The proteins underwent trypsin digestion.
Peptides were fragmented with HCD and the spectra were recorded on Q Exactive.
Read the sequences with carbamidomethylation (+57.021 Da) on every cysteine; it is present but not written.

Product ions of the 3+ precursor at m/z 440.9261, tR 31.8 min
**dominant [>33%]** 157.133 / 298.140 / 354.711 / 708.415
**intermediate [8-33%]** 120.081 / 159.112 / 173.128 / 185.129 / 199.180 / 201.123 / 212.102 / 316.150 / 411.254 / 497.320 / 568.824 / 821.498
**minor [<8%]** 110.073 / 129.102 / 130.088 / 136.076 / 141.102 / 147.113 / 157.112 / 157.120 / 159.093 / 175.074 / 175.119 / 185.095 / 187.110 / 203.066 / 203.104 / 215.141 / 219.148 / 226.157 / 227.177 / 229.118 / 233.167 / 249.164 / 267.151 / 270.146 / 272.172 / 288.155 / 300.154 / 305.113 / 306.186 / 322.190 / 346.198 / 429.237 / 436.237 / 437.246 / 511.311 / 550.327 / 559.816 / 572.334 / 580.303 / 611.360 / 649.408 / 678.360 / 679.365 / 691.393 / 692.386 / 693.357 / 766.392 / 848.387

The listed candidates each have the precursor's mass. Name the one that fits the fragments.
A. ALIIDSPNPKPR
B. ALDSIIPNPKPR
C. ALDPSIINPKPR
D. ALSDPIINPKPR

B fits best.

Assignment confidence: 99%
Assigned peaks: y1 = 175.12, y2 = 272.17, y4 = 497.32, y4(2+) = 249.16, y5 = 611.36, y5(2+) = 306.19, y6 = 708.42, y6(2+) = 354.71, y7 = 821.50, y7(2+) = 411.25, y9(2+) = 511.31, y10(2+) = 568.82, b2 = 185.13, b3 = 300.15, y6-NH3 = 691.39, y6-NH3(2+) = 346.20, y10-H2O(2+) = 559.82, a2 = 157.13, internal SI-CO = 173.13, internal II-CO = 199.18, internal SI = 201.12, internal DS = 203.07, internal PN = 212.10, internal PK = 226.16, internal II = 227.18, internal LD = 229.12, internal LDS-H2O = 298.14, internal LDS = 316.15, internal LDSI = 429.24